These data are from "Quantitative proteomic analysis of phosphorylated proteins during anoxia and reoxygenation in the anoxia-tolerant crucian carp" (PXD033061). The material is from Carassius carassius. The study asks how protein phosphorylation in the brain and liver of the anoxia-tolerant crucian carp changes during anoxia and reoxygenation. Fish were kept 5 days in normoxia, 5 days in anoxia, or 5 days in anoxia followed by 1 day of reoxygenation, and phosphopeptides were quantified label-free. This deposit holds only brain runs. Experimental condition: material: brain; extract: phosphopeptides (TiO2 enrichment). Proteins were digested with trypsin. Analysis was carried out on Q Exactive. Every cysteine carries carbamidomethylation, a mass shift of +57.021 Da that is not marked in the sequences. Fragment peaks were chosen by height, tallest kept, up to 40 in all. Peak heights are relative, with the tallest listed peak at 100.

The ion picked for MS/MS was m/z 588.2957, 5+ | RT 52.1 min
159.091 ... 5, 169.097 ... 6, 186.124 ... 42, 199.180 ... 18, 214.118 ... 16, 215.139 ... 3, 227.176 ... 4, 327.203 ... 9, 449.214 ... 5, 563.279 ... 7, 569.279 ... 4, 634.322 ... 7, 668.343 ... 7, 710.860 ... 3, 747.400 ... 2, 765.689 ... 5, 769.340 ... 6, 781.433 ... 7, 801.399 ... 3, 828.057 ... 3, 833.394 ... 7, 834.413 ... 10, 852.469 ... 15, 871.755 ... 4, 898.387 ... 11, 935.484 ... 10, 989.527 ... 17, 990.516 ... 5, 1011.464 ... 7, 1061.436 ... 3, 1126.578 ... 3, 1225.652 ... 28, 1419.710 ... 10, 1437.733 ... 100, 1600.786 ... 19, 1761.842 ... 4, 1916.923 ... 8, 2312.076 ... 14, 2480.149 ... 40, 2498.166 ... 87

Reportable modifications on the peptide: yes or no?
No, there is none to report.

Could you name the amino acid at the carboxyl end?
K (lysine).

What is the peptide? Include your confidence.
NVIIWGNHSSTQYPDVHHAIVNNHGK, 0.99

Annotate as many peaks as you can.
1437.733 y13 | 2498.166 y22 | 186.124 a2 | 2480.149 y22-H2O | 1225.652 y11 | 1600.786 y14 | 199.180 int. II-CO | 989.527 y9 | 214.118 b2 | 852.469 y8 | 2312.076 y21 | 1419.710 y13-H2O | 327.203 b3 | 1916.923 y17 | 781.433 y7 | 833.394 y22(3+) | 668.343 y6 | 159.091 Imm-W | 449.214 int. PDVH | 569.279 y5 | 227.176 int. II | 1126.578 y10 | 710.860 y13-NH3(2+)

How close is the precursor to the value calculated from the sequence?
The m/z should be 588.2959 in theory, so the error is -0.3 ppm.

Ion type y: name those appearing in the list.
y5, y6, y7, y8, y9, y10, y11, y13, y14, y17, y21 and y22.

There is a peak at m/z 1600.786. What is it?
Peak at m/z 1600.786, assigned y14: the last 14 residues (YPDVHHAIVNNHGK), charge 1+.